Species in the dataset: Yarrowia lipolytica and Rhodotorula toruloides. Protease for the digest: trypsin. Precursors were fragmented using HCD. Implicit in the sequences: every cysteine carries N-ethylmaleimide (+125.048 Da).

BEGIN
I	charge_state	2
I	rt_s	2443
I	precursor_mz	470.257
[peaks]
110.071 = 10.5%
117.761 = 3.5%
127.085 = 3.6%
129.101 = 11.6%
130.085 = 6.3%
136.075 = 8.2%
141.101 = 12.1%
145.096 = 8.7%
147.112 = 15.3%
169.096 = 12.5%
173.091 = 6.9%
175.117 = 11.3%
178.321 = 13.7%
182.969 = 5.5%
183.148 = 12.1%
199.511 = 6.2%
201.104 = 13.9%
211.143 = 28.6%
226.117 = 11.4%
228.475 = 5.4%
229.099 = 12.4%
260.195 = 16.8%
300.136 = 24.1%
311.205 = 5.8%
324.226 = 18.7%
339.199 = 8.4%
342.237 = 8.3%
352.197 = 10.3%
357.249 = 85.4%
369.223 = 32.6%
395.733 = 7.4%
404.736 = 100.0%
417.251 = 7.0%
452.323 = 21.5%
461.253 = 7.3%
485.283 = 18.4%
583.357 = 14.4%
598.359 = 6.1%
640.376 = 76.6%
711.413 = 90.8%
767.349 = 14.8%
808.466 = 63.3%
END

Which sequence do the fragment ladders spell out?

In neutral form, the 2+ precursor at m/z 470.257 has a mass of 938.499 Da.

y-ion ladder, read starting at the C-terminus, from H2O plus a proton (19.018):
y1 175.117: +156.099 = R
y3 369.223: +194.106 = possibly P + P
y5 583.357: +214.134 = tentatively L/I + T, order unknown
y6 640.376: +57.019 = G
y7 711.413: +71.037 = A
y8 808.466: +97.053 = P
Difference between MH+ and the last y ion: 131.04 = M

b ions in order from the N-terminus, measured from a proton (1.007):
b2 229.099: +228.092 = tentatively D + L/I, or E + V, or M + P, or N + N, order unknown
b3 300.136: +71.037 = A

That gives MPAG[gap 214.134][gap 194.106]R; these steps do not settle the rest.

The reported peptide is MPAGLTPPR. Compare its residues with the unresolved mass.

The gap of 214.134 is LT, calculated 214.132.
The gap of 194.106 is PP, calculated 194.106.
Its calculated mass is 938.501 Da, and the precursor gives 938.499.

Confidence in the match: 0.99
What each peak is: 175.117 y1 | 369.223 y3 | 583.357 y5 | 640.376 y6 | 711.413 y7 | 808.466 y8 | 404.736 y8 2+ | 229.099 b2 | 300.136 b3 | 352.197 y3-NH3 | 395.733 y8-H2O 2+ | 201.104 a2 | 461.253 parent-H2O 2+ | 141.101 internal PA-CO | 169.096 internal PA | 226.117 internal PAG | 339.199 internal PAGL